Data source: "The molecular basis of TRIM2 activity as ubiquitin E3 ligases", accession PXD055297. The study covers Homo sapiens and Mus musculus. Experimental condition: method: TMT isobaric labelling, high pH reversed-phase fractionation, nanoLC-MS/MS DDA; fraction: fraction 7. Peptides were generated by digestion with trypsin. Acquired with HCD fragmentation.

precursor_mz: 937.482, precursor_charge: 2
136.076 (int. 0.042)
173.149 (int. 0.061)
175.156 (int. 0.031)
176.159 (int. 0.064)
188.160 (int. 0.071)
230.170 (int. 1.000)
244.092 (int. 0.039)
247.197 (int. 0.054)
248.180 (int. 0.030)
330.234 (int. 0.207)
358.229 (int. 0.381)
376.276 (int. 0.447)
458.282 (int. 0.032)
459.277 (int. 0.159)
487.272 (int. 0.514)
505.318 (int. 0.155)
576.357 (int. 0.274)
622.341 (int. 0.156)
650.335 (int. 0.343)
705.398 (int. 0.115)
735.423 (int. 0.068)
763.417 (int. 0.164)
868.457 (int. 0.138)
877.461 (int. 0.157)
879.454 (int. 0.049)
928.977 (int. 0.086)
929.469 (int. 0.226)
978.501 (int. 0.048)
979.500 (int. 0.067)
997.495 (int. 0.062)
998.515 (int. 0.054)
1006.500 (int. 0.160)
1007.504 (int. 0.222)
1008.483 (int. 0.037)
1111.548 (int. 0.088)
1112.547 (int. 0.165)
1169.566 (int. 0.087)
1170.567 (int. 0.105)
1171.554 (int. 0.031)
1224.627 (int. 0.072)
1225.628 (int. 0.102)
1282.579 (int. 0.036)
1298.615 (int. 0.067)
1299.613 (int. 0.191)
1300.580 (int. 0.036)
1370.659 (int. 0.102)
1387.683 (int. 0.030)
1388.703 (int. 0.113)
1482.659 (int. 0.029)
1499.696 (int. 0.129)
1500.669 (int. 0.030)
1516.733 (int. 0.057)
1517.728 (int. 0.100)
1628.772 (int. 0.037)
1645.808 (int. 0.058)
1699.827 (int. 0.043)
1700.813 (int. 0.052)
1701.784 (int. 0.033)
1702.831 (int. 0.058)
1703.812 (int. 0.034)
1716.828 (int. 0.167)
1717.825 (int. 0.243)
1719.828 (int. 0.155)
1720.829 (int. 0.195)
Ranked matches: {"[TMT6plex]-QEYLNEYEAEK[TMT6plex]": "very high"}
Chemical formula: C78[13C]8H130N16[15N]2O28 | Bonds covered: 10 of 10 | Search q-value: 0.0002
Annotated peaks:
230.170,intact tag
487.272,b2
376.276,y1
358.229,b1
650.335,b3
576.357,y3
330.234,a1
763.417,b4
1006.500,b6
459.277,a2
877.461,b5
622.341,a3
505.318,y2
868.457,y5
1499.696,y10-NH3
705.398,y4
1170.567,b7 13C
1370.659,y9-NH3
1225.628,y8 13C
1517.728,y10 13C
1111.548,y7
1169.566,b7
928.977,parent-NH3 2+
1224.627,y8
735.423,a4
979.500,y6-H2O
1298.615,b8
997.495,y6
1516.733,y10
136.076,imm. Y
244.092,NE internal
1387.683,y9